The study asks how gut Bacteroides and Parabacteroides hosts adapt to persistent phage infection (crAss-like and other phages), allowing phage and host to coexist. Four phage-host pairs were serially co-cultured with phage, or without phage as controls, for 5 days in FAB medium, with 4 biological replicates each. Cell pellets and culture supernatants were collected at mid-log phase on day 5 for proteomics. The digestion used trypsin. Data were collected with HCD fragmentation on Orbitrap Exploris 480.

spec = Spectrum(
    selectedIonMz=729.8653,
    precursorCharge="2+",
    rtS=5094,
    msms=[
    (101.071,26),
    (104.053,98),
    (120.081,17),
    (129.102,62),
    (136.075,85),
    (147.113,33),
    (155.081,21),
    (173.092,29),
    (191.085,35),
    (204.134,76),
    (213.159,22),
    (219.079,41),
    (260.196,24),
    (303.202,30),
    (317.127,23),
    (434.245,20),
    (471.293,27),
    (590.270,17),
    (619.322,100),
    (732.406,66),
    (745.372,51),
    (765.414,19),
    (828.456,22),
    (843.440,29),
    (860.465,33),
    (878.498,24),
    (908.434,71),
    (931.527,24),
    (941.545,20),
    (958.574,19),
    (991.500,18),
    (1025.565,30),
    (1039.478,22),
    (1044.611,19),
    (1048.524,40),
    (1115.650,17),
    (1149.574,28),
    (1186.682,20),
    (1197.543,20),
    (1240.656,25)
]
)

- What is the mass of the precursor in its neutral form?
  The m/z less the proton mass (1.00728), all multiplied by 2, is 1457.716 Da.

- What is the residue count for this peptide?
  12 residues in total.

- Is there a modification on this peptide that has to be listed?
  Yes. What should be reported: oxidation on M1.

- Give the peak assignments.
  147.113 y1, 260.196 y2, 765.414 y6, 878.498 y7, 1025.565 y8, 1240.656 y10, 219.079 b2, 129.102 y1-H2O, 155.081 b2-CH4SO, 191.085 a2, 101.071 Q immonium, 104.053 M immonium, 120.081 F immonium, 136.075 Y immonium

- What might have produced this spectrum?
  #1 M[Oxidation]ASQFLNDLYLK: 0.99
Likely also present: TSEKDLAYMTGMQIGQMVGK (3+, m/z 730.02): 204.134 y2, 303.202 y3, 434.245 y4, 619.322 y6, 732.406 y7, 745.372 b7, 860.465 y8, 908.434 b8, 991.500 y9, 1039.478 b9, 1048.524 y10, 1149.574 y11, 1197.543 b11